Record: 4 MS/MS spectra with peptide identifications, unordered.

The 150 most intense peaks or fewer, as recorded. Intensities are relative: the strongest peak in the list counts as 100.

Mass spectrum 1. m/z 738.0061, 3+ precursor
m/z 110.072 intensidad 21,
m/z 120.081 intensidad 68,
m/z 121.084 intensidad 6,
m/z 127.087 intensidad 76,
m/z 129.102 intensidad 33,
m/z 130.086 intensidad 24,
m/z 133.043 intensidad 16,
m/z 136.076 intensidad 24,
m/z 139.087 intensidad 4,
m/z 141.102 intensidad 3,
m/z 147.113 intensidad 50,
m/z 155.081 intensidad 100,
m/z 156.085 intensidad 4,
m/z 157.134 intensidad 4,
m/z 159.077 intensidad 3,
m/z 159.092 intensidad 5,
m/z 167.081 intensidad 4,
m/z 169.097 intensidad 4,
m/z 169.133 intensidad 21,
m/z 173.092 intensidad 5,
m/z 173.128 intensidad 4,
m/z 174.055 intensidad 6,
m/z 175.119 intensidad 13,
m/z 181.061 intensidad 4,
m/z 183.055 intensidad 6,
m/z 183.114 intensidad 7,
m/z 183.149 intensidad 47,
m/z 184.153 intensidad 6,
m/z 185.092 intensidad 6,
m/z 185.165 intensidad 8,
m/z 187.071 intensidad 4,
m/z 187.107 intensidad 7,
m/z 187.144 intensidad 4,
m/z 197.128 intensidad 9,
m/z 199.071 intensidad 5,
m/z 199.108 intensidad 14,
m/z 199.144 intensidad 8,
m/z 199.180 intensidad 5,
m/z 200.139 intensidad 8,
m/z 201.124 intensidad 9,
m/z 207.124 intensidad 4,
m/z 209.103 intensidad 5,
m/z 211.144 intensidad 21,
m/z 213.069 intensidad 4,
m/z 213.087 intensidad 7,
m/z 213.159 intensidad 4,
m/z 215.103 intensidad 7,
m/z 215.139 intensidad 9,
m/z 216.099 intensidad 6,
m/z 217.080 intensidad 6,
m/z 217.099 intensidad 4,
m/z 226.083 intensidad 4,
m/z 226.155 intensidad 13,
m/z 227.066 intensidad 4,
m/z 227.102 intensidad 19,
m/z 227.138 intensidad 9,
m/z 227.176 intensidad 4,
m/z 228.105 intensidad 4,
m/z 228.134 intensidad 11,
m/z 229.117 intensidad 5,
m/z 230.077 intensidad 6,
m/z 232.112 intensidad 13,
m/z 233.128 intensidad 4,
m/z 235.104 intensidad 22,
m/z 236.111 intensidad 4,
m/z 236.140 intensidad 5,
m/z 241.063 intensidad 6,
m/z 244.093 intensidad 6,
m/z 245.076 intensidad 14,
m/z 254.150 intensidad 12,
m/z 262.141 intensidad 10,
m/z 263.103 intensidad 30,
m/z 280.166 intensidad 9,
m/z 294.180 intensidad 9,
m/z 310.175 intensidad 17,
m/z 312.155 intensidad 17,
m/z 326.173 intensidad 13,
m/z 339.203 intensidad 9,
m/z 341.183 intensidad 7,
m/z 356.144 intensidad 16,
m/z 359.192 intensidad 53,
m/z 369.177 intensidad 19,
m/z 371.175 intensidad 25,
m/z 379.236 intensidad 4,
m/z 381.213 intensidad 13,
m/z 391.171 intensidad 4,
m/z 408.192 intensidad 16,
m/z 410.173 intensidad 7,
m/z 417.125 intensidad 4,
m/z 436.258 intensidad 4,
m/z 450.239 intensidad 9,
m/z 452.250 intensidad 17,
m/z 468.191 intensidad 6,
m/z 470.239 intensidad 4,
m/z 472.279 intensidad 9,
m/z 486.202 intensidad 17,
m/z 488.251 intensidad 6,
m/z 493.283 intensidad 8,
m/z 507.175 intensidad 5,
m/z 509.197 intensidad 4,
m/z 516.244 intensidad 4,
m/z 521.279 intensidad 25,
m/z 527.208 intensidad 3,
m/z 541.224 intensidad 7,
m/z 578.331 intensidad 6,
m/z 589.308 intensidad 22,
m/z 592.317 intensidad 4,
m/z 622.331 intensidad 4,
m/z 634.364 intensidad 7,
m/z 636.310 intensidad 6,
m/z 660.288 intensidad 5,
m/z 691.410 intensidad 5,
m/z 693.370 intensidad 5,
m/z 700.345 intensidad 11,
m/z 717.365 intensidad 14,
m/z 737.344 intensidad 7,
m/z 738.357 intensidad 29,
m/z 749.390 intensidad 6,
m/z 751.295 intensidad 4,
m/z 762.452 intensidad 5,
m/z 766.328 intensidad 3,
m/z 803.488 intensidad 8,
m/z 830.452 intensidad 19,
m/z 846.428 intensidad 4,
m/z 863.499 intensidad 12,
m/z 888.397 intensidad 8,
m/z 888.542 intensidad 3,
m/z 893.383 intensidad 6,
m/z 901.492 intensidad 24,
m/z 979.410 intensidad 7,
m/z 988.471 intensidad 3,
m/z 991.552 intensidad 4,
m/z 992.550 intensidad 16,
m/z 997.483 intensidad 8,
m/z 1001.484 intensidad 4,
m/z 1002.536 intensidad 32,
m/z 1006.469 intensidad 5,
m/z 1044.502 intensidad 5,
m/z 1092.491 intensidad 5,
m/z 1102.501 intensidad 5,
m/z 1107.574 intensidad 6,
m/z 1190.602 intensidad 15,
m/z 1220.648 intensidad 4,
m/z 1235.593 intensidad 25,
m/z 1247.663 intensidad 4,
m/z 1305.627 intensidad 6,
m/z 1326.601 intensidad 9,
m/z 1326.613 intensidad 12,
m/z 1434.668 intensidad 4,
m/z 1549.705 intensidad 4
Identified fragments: 147.11: y1 +K, 310.18: y2 +Y, 381.21: y3 +A, 452.25: y4 +A, 589.31: y5 +H, 717.37: y6 +Q, 830.45: y7 +L, 901.49: y8 +A, 1002.54: y9 +T, 1190.60: y11 +GM, 1305.63: y12 +N(+0.98), 1434.67: y13 +E, 1549.71: y14 +D, 155.08: b2 +GP, 254.15: b3 +V, 369.18: b4 +D, 516.24: b5 +F, 129.10: y1-H2O, 130.09: y1-NH3, 700.35: y6-NH3, 236.14: b3-H2O, 127.09: a2, 226.16: a3, 341.18: a4, 488.25: a5, 169.13: int(PV-CO), 173.09: int(TA), 187.11: int(VD-CO), 197.13: int(PV), 209.10: int(HA), 215.10: int(VD), 217.08: int(DE-CO), 227.07: int(DE-H2O), 245.08: int(DE), 263.10: int(DF), 312.16: int(PVD), 410.17: int(DFF), 417.13: int(DEN(+0.98)G), 507.18: int(FDEN(+0.98)), 110.07: imm. H, 120.08: imm. F, 136.08: imm. Y, 121.08: imm. F 13C, 156.09: b2 13C
Interpretation: GPVDFFDEN(+0.98)GMTALQHAAYK (98%)
Chemical formula: C99H142N24O32S

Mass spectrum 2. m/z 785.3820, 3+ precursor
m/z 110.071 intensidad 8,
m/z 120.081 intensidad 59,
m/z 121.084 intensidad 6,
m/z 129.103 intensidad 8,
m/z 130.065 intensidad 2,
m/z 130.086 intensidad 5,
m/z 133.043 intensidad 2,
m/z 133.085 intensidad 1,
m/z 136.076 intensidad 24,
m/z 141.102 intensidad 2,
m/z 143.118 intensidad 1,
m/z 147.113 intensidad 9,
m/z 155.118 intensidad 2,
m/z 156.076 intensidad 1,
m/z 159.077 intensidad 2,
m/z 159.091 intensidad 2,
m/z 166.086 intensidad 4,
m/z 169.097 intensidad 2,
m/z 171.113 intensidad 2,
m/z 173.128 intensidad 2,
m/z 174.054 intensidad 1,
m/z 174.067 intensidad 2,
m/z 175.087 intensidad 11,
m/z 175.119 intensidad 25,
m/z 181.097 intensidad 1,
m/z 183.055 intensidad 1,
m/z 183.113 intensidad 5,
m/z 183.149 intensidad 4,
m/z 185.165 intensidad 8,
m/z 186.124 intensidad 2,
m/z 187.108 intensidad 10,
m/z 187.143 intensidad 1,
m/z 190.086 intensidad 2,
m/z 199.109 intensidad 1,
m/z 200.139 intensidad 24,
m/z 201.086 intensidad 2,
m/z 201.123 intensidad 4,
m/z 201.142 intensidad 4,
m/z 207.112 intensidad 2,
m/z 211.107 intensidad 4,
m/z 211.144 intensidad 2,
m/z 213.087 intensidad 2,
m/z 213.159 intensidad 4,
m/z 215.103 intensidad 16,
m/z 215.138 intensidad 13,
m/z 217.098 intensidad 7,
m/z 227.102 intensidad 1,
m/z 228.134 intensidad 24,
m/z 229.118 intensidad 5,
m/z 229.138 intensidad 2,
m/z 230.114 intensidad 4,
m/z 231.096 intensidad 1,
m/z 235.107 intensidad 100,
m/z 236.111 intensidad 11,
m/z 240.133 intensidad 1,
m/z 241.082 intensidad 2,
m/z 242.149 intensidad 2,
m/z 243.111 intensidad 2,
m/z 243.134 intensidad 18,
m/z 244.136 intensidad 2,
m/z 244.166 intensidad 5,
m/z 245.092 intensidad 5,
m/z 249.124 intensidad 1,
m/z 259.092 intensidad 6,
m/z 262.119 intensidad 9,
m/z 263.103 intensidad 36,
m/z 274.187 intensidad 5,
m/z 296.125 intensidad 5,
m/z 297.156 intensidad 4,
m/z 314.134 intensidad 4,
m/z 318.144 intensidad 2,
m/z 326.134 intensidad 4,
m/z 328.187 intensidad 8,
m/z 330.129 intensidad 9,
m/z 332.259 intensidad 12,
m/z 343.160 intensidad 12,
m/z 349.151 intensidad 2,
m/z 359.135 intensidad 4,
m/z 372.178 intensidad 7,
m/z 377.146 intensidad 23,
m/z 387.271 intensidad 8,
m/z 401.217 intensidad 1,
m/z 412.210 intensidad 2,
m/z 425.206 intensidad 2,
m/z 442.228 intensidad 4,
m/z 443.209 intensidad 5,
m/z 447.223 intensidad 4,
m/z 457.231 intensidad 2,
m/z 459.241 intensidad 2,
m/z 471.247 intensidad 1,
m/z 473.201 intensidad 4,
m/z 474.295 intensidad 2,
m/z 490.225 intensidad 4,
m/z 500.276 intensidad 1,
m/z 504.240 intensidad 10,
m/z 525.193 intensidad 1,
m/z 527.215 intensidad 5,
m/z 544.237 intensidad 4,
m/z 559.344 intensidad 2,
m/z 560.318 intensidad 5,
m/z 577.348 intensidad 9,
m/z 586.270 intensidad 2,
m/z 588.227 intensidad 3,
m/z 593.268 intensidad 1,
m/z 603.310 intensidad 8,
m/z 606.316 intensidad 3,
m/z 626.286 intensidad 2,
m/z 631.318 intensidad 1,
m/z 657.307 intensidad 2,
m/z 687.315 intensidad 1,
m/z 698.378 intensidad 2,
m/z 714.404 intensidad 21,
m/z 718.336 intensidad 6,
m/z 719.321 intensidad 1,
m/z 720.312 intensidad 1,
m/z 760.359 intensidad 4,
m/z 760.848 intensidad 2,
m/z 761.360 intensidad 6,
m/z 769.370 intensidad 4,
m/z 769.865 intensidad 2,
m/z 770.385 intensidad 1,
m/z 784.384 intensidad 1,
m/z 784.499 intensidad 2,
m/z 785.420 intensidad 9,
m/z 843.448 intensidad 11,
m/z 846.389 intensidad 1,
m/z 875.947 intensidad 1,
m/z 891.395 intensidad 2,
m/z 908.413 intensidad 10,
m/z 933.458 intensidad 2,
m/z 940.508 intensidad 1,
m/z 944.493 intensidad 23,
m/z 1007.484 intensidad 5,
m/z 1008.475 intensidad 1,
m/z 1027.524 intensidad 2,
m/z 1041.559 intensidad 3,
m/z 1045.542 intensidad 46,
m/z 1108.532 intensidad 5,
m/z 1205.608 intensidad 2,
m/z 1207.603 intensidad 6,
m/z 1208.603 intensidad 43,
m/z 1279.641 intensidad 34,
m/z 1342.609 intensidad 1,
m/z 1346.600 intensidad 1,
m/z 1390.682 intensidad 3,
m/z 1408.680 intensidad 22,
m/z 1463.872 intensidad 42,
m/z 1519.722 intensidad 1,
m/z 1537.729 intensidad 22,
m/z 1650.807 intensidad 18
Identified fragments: 175.12: y1 +R, 274.19: y2 +V, 387.27: y3 +L, 577.35: y4 +W(+3.99), 714.40: y5 +H, 843.45: y6 +E, 944.49: y7 +T, 1045.54: y8 +T, 1208.60: y9 +Y, 1279.64: y10 +A, 1408.68: y11 +E, 1537.73: y12 +E, 769.37: y12(2+), 1650.81: y13 +L, 263.10: b2 +DF, 377.15: b3 +N, 490.23: b4 +L, 560.32: y4-NH3, 1027.52: y8-H2O, 631.32: y10-H2O(2+), 1390.68: y11-H2O, 1519.72: y12-H2O, 760.36: y12-H2O(2+), 760.85: y12-NH3(2+), 245.09: b2-H2O, 359.14: b3-H2O, 473.20: b4-NH3, 588.23: b5-NH3, 235.11: a2, 349.15: a3, 185.17: int(VL-CO), 187.11: int(DV-CO), 200.14: int(NL-CO), 201.09: int(EA), 201.12: int(LD-CO), 213.09: int(TE-H2O), 213.16: int(VL), 215.10: int(DV), 215.14: int(LE-CO), 228.13: int(NL), 229.12: int(LD), 231.10: int(TE), 241.08: int(EE-H2O), 243.13: int(LE), 259.09: int(EE), 262.12: int(FN), 328.19: int(LDV), 330.13: int(EEA), 343.16: int(NLD), 372.18: int(LEE), 442.23: int(NLDV), 457.23: int(DVLE), 471.25: int(VLEE), 110.07: imm. H, 120.08: imm. F, 136.08: imm. Y, 159.09: imm. W, 121.08: imm. F 13C, 201.14: int(NL-CO) 13C, 229.14: int(NL) 13C, 236.11: a2 13C, 244.14: int(LE) 13C, 769.87: y12(2+) 13C
Interpretation: DFNLDVLEEAYTTEHW(+3.99)LVR (90%)
Chemical formula: C106H156N26O35

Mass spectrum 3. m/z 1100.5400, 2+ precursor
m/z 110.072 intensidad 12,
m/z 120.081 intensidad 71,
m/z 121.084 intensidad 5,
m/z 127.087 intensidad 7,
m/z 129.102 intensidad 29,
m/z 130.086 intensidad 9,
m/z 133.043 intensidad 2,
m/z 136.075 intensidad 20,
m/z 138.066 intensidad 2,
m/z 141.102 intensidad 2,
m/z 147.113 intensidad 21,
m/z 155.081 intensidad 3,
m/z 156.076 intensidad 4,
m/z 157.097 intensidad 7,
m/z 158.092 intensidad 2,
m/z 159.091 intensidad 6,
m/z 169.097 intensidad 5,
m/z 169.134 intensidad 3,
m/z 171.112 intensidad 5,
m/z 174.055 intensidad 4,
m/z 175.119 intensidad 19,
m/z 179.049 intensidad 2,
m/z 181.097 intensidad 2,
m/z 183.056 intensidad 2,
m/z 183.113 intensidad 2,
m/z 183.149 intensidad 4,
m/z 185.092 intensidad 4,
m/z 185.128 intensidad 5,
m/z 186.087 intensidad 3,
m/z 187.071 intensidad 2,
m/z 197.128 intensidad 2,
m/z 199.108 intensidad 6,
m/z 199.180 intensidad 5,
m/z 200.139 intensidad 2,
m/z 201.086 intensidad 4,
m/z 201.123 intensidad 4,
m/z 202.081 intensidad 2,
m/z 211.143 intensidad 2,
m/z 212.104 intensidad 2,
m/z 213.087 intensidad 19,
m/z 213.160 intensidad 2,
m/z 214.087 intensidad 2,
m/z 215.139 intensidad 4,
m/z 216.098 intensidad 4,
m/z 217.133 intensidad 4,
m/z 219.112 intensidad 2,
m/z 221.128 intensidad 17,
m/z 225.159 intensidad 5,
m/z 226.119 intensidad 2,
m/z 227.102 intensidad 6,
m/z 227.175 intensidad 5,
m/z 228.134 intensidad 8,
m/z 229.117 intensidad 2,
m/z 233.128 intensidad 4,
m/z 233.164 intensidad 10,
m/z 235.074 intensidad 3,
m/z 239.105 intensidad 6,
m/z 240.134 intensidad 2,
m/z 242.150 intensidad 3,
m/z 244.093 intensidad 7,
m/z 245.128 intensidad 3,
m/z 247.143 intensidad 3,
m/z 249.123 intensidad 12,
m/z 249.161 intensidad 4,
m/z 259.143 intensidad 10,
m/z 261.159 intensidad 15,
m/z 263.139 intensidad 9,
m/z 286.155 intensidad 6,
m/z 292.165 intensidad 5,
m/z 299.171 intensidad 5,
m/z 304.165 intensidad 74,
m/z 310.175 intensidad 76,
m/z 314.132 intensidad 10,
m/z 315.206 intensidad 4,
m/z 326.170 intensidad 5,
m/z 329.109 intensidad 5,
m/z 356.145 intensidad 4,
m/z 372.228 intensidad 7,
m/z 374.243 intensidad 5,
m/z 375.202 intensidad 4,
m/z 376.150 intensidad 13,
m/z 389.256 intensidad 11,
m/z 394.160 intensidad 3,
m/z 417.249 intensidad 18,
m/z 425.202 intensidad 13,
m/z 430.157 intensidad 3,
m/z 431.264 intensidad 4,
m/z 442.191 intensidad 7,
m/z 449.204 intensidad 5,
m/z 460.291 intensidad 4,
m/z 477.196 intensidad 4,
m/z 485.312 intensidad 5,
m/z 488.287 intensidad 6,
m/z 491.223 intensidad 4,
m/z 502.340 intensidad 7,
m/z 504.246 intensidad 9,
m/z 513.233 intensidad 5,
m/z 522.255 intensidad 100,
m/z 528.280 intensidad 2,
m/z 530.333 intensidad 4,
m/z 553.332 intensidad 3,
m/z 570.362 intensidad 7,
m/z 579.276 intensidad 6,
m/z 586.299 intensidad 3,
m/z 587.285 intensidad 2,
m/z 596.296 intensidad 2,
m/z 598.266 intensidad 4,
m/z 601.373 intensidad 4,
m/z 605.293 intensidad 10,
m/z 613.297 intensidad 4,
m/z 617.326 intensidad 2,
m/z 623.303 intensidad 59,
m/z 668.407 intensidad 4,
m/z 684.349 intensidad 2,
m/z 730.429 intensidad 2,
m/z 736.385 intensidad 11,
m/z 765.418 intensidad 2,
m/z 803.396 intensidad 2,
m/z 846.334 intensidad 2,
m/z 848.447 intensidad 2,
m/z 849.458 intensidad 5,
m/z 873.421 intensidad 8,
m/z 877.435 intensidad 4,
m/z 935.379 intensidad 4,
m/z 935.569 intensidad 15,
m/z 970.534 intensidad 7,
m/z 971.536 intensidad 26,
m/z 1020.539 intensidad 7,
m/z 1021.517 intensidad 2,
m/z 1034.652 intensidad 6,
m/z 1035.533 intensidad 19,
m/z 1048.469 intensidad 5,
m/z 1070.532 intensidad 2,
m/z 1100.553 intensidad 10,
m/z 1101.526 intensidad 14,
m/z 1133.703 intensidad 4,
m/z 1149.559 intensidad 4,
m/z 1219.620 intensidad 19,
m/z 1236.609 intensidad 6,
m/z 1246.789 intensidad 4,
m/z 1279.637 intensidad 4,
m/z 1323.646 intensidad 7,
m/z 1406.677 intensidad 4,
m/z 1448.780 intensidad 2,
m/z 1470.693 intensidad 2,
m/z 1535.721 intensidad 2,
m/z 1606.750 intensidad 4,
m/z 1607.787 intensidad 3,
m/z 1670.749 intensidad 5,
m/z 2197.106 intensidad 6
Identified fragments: 147.11: y1 +K, 310.18: y2 +Y, 425.20: y3 +D, 522.26: y4 +P, 623.30: y5 +T, 736.39: y6 +I, 1020.54: y9 +GNL, 1236.61: y11 +SE, 1323.65: y12 +S, 1670.75: y15 +AEM(+15.99), 157.10: b2 +GV, 304.17: b3 +F, 417.25: b4 +L, 530.33: b5 +L, 601.37: b6 +A, 130.09: y1-NH3, 292.17: y2-H2O, 504.25: y4-H2O, 605.29: y5-H2O, 1406.68: y13-CH4SO, 1535.72: y14-CH4SO, 1606.75: y15-CH4SO, 286.16: b3-H2O, 129.10: a2, 389.26: a4, 502.34: a5, 171.11: int(TP-CO), 181.10: int(TP-H2O), 185.09: int(PD-CO), 185.13: int(LA), 187.07: int(EG), 197.13: int(IT-H2O), 199.11: int(TP), 199.18: int(LL-CO), 200.14: int(NL-CO), 201.09: int(AE), 213.09: int(PD), 215.14: int(IT), 227.18: int(LL), 228.13: int(NL), 233.16: int(FL-CO), 235.07: int(M(+15.99)S), 247.14: int(VF), 261.16: int(FL), 314.13: int(TPD), 374.24: int(FLL), 376.15: int(PDY), 477.20: int(TPDY), 120.08: imm. F, 136.08: imm. Y, 121.08: imm. F 13C
Interpretation: GVFLLAEM(+15.99)SSEGNLITPDYK (90%)
Chemical formula: C98H154N22O33S

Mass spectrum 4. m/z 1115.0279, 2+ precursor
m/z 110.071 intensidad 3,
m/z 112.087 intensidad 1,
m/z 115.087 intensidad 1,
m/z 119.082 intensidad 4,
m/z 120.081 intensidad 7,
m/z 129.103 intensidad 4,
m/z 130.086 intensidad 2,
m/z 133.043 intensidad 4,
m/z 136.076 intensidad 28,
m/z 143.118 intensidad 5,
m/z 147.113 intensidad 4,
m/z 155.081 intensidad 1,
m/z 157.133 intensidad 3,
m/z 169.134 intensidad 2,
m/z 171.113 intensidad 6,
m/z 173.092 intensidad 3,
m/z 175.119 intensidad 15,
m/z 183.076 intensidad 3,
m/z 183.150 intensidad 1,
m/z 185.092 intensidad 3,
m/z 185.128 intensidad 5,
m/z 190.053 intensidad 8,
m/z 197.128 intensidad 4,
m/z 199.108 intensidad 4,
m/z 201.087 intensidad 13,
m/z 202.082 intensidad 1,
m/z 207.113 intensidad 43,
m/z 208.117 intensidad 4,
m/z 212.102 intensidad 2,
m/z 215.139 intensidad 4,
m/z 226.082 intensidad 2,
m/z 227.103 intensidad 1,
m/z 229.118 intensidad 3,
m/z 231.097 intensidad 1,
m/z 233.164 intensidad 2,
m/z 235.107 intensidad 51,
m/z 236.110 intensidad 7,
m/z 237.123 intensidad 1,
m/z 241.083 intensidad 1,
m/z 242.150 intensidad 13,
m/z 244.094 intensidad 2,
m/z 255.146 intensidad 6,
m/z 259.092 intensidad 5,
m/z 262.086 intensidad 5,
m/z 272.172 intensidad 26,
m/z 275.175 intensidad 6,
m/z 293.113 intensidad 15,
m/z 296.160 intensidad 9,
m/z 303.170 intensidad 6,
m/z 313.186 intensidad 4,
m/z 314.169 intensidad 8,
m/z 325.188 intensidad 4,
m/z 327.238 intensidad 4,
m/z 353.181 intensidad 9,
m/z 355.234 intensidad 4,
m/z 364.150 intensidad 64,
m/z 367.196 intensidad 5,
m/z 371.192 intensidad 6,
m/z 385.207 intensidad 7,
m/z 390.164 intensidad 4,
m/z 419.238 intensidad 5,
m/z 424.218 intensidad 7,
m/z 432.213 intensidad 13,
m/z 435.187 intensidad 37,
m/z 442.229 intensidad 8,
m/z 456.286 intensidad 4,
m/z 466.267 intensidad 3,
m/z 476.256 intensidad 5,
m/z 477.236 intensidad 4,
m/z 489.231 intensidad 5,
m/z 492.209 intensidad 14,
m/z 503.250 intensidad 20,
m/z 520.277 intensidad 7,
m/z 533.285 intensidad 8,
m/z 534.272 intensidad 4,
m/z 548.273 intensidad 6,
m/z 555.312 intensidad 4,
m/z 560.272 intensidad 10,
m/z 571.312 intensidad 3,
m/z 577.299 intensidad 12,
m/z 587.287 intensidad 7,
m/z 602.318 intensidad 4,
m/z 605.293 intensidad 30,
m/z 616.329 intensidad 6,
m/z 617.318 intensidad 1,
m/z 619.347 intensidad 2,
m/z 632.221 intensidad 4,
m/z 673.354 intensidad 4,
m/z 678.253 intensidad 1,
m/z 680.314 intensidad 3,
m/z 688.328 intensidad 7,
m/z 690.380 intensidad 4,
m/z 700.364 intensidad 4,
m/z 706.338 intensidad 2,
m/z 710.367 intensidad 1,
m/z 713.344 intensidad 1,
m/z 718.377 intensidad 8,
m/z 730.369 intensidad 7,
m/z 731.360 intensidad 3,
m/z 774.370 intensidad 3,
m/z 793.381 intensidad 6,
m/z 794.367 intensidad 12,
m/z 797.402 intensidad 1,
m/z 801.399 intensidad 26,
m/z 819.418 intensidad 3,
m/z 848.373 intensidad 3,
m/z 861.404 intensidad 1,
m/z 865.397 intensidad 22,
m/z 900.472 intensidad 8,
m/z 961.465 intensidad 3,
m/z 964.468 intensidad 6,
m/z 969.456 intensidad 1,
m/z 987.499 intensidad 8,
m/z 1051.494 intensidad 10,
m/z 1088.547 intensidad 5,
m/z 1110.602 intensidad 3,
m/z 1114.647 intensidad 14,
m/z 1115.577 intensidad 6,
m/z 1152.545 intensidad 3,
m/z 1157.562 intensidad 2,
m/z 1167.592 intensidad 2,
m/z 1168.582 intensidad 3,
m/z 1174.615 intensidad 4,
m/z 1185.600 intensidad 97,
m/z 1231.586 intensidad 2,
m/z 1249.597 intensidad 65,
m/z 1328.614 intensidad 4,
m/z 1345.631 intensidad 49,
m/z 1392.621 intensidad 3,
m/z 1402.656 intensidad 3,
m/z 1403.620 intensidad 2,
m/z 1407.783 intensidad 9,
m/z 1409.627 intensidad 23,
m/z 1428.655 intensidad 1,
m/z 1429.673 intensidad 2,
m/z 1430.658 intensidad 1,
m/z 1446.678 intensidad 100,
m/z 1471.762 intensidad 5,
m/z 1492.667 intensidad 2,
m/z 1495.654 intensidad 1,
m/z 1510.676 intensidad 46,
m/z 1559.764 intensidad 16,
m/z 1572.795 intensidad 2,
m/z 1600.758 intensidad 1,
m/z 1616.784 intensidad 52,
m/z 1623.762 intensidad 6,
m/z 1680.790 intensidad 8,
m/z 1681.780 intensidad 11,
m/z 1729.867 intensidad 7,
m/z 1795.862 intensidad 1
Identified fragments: 175.12: y1 +R, 272.17: y2 +P, 419.24: y3 +F, 476.26: y4 +G, 533.29: y5 +G, 680.31: y6 +M(+15.99), 794.37: y7 +N, 865.40: y8 +A, 964.47: y9 +V, 1051.49: y10 +S, 1152.55: y11 +T, 1249.60: y12 +P, 1409.63: y13 +C(+57.02), 1510.68: y14 +T, 1623.76: y15 +I, 1680.79: y16 +G, 235.11: b2 +AY, 364.15: b3 +E, 435.19: b4 +A, 548.27: b5 +L, 605.29: b6 +G, 718.38: b7 +I, 819.42: b8 +T, 255.15: y2-NH3, 801.40: y8-CH4SO, 848.37: y8-NH3, 900.47: y9-CH4SO, 987.50: y10-CH4SO, 1088.55: y11-CH4SO, 1185.60: y12-CH4SO, 1231.59: y12-H2O, 1345.63: y13-CH4SO, 1446.68: y14-CH4SO, 1492.67: y14-H2O, 1559.76: y15-CH4SO, 1616.78: y16-CH4SO, 1729.87: y17-CH4SO, 587.29: b6-H2O, 700.36: b7-H2O, 207.11: a2, 520.28: a5, 577.30: a6, 690.38: a7, 143.12: int(LG-CO), 157.13: int(AL-CO), 171.11: int(LG), 173.09: int(EA-CO), 183.08: int(EA-H2O), 185.13: int(AL), 197.13: int(IT-H2O), 199.11: int(PT), 201.09: int(EA), 215.14: int(IT), 242.15: int(ALG), 262.09: int(TC(+57.02)), 293.11: int(YE), 296.16: int(EAL-H2O), 314.17: int(EAL), 355.23: int(ALGI), 371.19: int(EALG), 385.21: int(PTSV), 477.24: int(YEAL), 112.09: imm. R-NH3, 120.08: imm. F, 133.04: imm. C(cam), 136.08: imm. Y, 208.12: a2 13C, 236.11: b2 13C, 1681.78: y16 13C
Interpretation: AYEALGITC(+57.02)PTSVANM(+15.99)GGFPR via the M+1 peak (99%)
Chemical formula: C96H150N26O31S2

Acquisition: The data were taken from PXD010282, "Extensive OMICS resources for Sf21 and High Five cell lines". The study covers Spodoptera frugiperda and Trichoplusia ni. Proteolysis: trypsin. The software merged each recognised isotope cluster into one peak at charge 1.